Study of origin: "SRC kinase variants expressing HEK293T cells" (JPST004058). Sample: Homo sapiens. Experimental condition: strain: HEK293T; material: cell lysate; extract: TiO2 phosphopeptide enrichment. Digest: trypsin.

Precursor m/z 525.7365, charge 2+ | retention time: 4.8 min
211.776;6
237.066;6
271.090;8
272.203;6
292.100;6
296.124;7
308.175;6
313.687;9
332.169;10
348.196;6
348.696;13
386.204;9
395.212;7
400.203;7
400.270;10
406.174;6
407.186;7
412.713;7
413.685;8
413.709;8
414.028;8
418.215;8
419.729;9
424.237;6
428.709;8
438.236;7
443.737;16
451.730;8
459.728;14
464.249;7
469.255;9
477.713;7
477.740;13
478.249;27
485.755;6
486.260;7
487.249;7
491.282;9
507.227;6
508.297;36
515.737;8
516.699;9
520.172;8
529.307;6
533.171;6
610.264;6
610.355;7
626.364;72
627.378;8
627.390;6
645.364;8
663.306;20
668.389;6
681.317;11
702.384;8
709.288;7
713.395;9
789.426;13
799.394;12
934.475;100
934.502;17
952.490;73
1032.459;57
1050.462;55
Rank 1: EQS(ph)PEKPR
Confidence: 90%
PTMs: phosphorylation on S3; Elemental formula: C40H68N13O18P; Calculated monoisotopic mass: 1049.4543 Da; Mass error: +4.0 ppm; Matched intensity: 19%; Bonds covered: 3 of 7; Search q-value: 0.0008; Protein match: Msx2-interacting protein (SPEN, Q96T58); Residues: 845-852; Protein's organism: Homo sapiens; Precursor neutral mass: 1049.458 Da; Residues the ladder does not order: E1-S3, K6-R8
What each peak is:
400.270  y(3)
529.307  y(4)
626.364  y(5)
313.687  y(5)(2+)
348.196  y(6)-H3PO4(2+)
681.317  b(6)-H3PO4
1050.462  prec